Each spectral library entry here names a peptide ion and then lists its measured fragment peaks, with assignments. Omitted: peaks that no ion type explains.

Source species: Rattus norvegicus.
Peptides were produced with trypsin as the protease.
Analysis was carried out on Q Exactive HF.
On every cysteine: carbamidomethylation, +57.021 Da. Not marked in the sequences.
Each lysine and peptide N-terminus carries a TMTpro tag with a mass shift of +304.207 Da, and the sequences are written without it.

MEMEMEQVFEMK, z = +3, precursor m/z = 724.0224
120.081	484	imm. F
200.139	49	internal QV-CO
228.134	39	internal QV
240.098	87	internal EQ-H2O
249.123	50	internal FE-CO
258.108	48	internal EQ
261.090	104	internal EM
277.118	62	internal FE
305.214	149	intact tag
436.254	83	b1
451.320	653	y1
565.297	203	b2
582.360	305	y2
696.338	270	b3
711.403	184	y3
797.384	81	a4
825.380	999	b4
858.471	267	y4
956.420	361	b5
1057.467	44	a6
1085.463	269	b6
1213.521	133	b7
Est. probability: 0.99

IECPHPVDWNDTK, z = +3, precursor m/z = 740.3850
110.071	202	imm. H
169.133	183	internal PV-CO
197.128	56	internal PV
207.124	250	internal PH-CO
235.119	66	internal PH
305.214	126	intact tag
312.155	210	internal PVD
390.303	80	a1
418.298	204	b1
451.319	272	y1
547.341	384	b2
552.367	355	y2
667.394	178	y3
679.377	170	a3
707.371	919	b3
727.304	61	internal PVDWND
781.437	304	y4
804.423	67	b4
913.487	999	a5
941.482	870	b5
950.488	48	y5-NH3
967.517	299	y5
1038.535	72	b6
1082.543	311	y6
1109.609	182	a7
1137.603	141	b7
1181.612	73	y7
1252.630	403	b8
1261.643	67	y8-NH3
1278.665	443	y8
1512.774	41	y10
1552.751	48	b10
1667.780	123	b11
2219.139	328	parent
Est. probability: 0.99

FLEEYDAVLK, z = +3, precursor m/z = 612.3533
120.081	28	imm. F
136.076	546	imm. Y
143.118	34	internal AV-CO
159.076	15	internal DA-CO
171.113	14	internal AV
187.071	18	internal DA
241.082	25	internal EE-H2O
243.134	11	internal LE
251.103	18	internal YD-CO
259.092	36	internal EE
279.097	182	internal YD
305.214	59	intact tag
350.135	27	internal YDA
390.130	66	internal EYD-H2O
408.140	44	internal EYD
424.288	29	a1
451.320	588	y1
452.283	222	b1
537.183	14	internal EEYD
537.373	16	a2
564.404	781	y2
565.367	334	b2
663.473	140	y3
666.415	36	a3
694.409	628	b3
734.509	52	y4
795.457	71	a4
805.441	68	b4-H2O
823.452	999	b4
849.536	37	y5
958.520	17	a5
968.505	18	b5-H2O
986.515	67	b5
1083.531	20	b6-H2O
1101.543	362	b6
1144.585	20	a7
1172.579	205	b7
1271.650	15	b8
Est. probability: 0.99

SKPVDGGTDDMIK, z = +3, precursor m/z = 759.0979
305.214	215	intact tag
392.246	119	b1
451.320	649	y1
564.404	247	y2
695.446	377	y3
796.554	123	a2
810.472	279	y4
824.548	383	b2
925.498	108	y5
992.674	107	a4
1020.669	188	b4
1026.545	87	y6
1083.568	83	y7
1135.697	999	b5
1140.589	655	y8
1192.718	72	b6
1249.739	80	b7
1255.617	185	y9
1350.788	86	b8
1451.737	378	y11
1465.815	273	b9
1580.841	952	b10
1711.882	470	b11
1824.965	247	b12
1884.042	93	y12
Est. probability: 0.99

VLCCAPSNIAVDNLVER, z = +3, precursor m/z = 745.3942
175.119	285	y1
299.135	230	internal PSN
305.214	307	intact tag
404.283	554	b1
517.367	558	b2
630.357	367	y5
677.397	396	b3
837.426	412	b4
844.452	434	y7
880.468	175	a5
908.465	832	b5
915.489	999	y8
1028.573	199	y9
1142.616	175	y10
1229.649	190	y11
1309.681	258	y12-NH3
1326.701	679	y12
Est. probability: 0.99

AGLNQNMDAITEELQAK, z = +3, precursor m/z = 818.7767
197.128	87	internal IT-H2O
203.102	96	internal TE-CO
215.139	75	internal IT
231.097	225	internal TE
242.150	46	internal LQ
243.109	83	internal NQ
246.090	57	internal NM
259.092	78	internal EE
305.214	109	intact tag
318.111	55	internal MDA
360.140	205	internal TEE
361.117	91	internal NMD
376.251	212	b1
433.272	205	b2
451.320	881	y1
473.224	68	internal ITEE
518.362	82	a3
522.357	999	y2
546.357	577	b3
632.406	182	y3-H2O
633.388	277	y3-NH3
650.415	648	y3
660.400	587	b4
763.499	378	y4
788.458	707	b5
874.526	48	y5-H2O
885.474	254	b6-NH3
892.541	212	y5
902.501	901	b6
1005.546	52	a7
1016.515	73	b7-NH3
1021.584	153	y6
1033.541	630	b7
1122.633	298	y7
1131.542	469	b8-NH3
1148.569	832	b8
1191.610	59	a9
1202.579	282	b9-NH3
1219.605	979	b9
1304.697	54	a10
1315.668	45	b10-NH3
1332.690	352	b10
1416.715	54	b11-NH3
1433.737	163	b11
Est. probability: 0.99